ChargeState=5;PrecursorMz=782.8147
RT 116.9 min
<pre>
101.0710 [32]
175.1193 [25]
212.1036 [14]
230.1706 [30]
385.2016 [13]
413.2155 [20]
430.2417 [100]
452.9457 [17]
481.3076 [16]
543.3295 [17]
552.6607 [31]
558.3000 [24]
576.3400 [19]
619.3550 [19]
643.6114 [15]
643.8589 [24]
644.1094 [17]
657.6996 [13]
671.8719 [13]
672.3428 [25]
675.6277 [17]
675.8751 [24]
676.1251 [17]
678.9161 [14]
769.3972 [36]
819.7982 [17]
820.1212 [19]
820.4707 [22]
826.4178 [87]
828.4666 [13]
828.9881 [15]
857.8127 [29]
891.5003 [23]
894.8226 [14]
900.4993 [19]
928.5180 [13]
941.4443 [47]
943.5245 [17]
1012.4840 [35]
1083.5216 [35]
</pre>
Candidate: (tmt)-RGPARPRPAPAIGEAEDK(tmt)ENQQAAN(deam)GPNQPSAR
Match confidence: 98%
Mods: a TMT 6/10/11-plex tag on the N-terminus, a TMT 6/10/11-plex tag on K18 and deamidation on N25
Error: +0.3 ppm
Matched intensity: 70%
Cleavages seen: 17 of 32
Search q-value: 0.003
Protein: Y-box-binding protein 3 (Ybx3, Q9JKB3)
Protein positions: 283-315
Measured neutral mass: 3909.037 Da
Order not shown by the fragments: R1-A11, I12-E14, K18-E19, P30-A32
Peak annotations: y1 = 175.1193; y4 = 430.2417; y5 = 558.3000; y6 = 672.3428; y7 = 769.3972; y7++ = 385.2016; y8 = 826.4178; y9 = 941.4443; y10 = 1012.4840; y11 = 1083.5216; b11++ = 678.9161; b11+++ = 452.9457; b14+++ = 552.6607; b15+++ = 576.3400; b16+++ = 619.3550; b17+++ = 657.6996; b19+++ = 819.7982; b20+++ = 857.8127; b21+++ = 900.4993; y4-NH3 = 413.2155; internal PN = 212.1036; imm Q = 101.0710; cleaved tag = 230.1706

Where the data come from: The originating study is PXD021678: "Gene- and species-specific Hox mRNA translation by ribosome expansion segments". Source organism: Mus musculus. The study asks how a stem-loop in the 5' UTR of mouse Hoxa9 mRNA recruits ribosomes through rRNA expansion segment ES9S. RNA-protein complexes were pulled down with 4xS1m-aptamer fusion RNAs (Hoxa9 elements P3 and P4 in C3H/10T1/2 cell lysate; Hoxa9 IRES180 and an unrelated viral IRES in E11.5 embryo lysate) against an aptamer-only control, and quantified by TMT 6plex. Sample details: strain: C3H/10T1/2; material: cell lysate; extract: 4xS1m aptamer RNA pulldown, RNase A eluate. Proteins were subjected to digestion with trypsin. Fragment spectra were generated by HCD and measured on LTQ Orbitrap Elite.